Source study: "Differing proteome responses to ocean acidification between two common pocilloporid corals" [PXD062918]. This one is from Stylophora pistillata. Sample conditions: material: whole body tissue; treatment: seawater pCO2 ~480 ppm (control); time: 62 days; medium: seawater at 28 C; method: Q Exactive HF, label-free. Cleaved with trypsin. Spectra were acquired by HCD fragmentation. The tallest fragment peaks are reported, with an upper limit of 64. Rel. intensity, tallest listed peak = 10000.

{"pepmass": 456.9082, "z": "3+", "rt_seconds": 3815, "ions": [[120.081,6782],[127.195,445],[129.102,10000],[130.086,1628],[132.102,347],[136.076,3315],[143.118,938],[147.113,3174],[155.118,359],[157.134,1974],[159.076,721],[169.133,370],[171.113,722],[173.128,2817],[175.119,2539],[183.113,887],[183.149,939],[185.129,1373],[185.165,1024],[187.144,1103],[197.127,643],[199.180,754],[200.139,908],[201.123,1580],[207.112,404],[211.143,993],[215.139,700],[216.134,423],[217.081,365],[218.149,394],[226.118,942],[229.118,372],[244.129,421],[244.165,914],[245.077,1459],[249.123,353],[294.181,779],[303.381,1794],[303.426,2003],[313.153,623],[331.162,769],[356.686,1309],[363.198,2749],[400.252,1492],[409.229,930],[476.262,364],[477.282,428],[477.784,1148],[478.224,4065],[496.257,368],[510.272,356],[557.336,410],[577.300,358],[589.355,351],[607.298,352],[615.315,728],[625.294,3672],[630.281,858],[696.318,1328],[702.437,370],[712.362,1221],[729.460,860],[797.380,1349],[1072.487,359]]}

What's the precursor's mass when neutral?
Mass (neutral) 1367.703 Da, computed as (m/z − 1.00728) × 3.

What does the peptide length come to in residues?
12 residues in total.

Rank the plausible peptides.
SKDKITAFDSTR
Confidence in the match: 99%
Alternative assignments: n/a

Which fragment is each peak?
mz,ion
120.081,imm F
478.224,y_4
625.294,y_5
363.198,y_3
175.119,y_1
797.380,y_7
331.162,b_3
313.153,y_5^2+
216.134,b_2
577.300,y_10^2+

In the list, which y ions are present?
y1, y3, y4, y5, y7 and y10.

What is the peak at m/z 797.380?
The signal at m/z 797.380 corresponds to y_7, namely the last 7 residues (TAFDSTR), charge 1+.

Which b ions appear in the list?
b2 and b3.